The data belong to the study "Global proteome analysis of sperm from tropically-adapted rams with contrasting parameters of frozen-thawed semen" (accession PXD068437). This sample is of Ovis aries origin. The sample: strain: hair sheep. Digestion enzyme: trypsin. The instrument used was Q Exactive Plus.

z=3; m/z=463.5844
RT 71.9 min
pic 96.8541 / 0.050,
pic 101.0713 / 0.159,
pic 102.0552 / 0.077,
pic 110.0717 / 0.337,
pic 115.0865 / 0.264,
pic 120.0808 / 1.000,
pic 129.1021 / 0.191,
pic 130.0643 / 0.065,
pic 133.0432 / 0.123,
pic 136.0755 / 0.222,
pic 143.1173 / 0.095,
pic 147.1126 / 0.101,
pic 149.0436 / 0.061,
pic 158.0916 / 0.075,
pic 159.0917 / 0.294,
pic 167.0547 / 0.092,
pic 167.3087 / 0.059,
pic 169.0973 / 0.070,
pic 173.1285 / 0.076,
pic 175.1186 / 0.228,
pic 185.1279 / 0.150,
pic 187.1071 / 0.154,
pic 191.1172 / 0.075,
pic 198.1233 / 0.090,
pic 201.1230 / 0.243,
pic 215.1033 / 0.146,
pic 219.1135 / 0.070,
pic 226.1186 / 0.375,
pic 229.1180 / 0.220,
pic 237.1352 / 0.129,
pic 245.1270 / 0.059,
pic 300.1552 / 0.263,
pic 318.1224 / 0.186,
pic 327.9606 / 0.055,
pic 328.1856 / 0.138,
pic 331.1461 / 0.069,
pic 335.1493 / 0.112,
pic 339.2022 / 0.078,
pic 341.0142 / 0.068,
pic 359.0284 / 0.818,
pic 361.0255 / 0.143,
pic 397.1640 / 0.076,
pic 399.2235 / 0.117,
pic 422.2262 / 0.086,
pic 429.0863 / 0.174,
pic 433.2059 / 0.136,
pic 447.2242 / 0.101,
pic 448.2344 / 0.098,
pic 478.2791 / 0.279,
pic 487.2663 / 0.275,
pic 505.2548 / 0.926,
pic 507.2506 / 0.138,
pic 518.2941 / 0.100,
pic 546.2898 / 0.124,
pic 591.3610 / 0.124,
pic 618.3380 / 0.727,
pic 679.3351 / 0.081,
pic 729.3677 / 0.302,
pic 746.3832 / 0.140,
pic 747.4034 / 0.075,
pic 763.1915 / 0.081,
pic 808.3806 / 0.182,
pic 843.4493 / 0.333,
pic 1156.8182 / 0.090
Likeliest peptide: VDIAFPQLGLC(+57.02)R
Confidence: 99%
Next best: none found
Modified residues: carbamidomethylation on C11 | Molecular formula: C62H101N17O17S | Monoisotopic mass: 1387.7282 Da | Mass error: +2.3 ppm | Share of listed intensity explained: 57% | Backbone bonds with an ion: 9 of 11 | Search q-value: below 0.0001 | Neutral mass: 1387.731 Da | Order not shown by the fragments: V1-D2, P6-Q7
Fragment annotation:
101.0713: Q immonium
120.0808: F immonium
133.0432: C(cam) immonium
158.0916: y1-NH3
175.1186: y1
185.1279: int. IA
187.1071: a2
191.1172: int. AF-CO
198.1233: int. PQ-CO
201.1230: int. DI-CO
215.1033: b2
219.1135: int. AF
226.1186: int. PQ
229.1180: int. DI
245.1270: int. FP
300.1552: int. DIA
318.1224: y2-NH3
328.1856: b3
335.1493: y2
339.2022: int. PQL
399.2235: b4
422.2262: y7 2+
447.2242: int. DIAF
448.2344: y3
505.2548: y4
518.2941: a5
546.2898: b5
618.3380: y5
729.3677: y6-NH3
843.4493: y7